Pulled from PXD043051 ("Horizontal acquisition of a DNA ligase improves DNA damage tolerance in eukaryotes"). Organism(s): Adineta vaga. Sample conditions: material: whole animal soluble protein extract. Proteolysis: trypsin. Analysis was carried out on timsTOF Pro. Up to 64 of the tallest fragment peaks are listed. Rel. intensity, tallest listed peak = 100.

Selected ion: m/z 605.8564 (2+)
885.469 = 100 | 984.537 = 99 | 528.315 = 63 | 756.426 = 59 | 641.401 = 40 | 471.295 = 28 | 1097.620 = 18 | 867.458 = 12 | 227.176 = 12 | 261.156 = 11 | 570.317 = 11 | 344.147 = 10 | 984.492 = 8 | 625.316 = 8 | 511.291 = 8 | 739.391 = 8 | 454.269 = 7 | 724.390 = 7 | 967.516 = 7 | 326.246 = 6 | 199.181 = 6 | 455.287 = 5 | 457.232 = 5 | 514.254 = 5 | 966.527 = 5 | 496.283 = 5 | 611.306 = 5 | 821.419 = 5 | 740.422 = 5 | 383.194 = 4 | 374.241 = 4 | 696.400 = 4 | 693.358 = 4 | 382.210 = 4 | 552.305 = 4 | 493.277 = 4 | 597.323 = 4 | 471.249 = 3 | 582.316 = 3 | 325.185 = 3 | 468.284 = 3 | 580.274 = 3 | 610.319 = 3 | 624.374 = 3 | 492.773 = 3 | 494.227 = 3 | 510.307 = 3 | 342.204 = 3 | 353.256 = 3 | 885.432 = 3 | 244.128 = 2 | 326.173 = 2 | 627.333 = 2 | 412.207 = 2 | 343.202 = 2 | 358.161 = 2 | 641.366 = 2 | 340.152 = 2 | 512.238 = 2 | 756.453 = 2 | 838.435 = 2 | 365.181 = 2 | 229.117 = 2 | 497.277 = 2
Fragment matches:
* 261.156 = y2 +NK
* 374.241 = y3 +I
* 471.295 = y4 +P
* 528.315 = y5 +G
* 641.401 = y6 +L
* 756.426 = y7 +D
* 885.469 = y8 +E
* 984.537 = y9 +V
* 492.773 = y9^2+
* 1097.620 = y10 +L
* 227.176 = b2 +LL
* 326.246 = b3 +V
* 455.287 = b4 +E
* 570.317 = b5 +D
* 740.422 = b7 +LG
* 244.128 = y2-NH3
* 454.269 = y4-NH3
* 511.291 = y5-NH3
* 624.374 = y6-NH3
* 739.391 = y7-NH3
* 867.458 = y8-H2O
* 966.527 = y9-H2O
* 967.516 = y9-NH3
* 552.305 = b5-H2O
* 199.181 = a2
* 229.117 = internal VE
* 340.152 = internal EDL-H2O
* 342.204 = internal LVE
* 344.147 = internal VED
* 358.161 = internal EDL
* 382.210 = internal GPIN
* 383.194 = internal DLGP
* 457.232 = internal LVED
* 493.277 = y9^2+ M+1
Candidate: LLVEDLGPINK, 0.99
Formula: C55H95N13O17 | Error: +1.1 ppm | Matched intensity: 84% | Bond coverage: 9 of 10 | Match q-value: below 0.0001 | Precursor neutral mass: 1209.698 Da | Order not shown by the fragments: N10-K11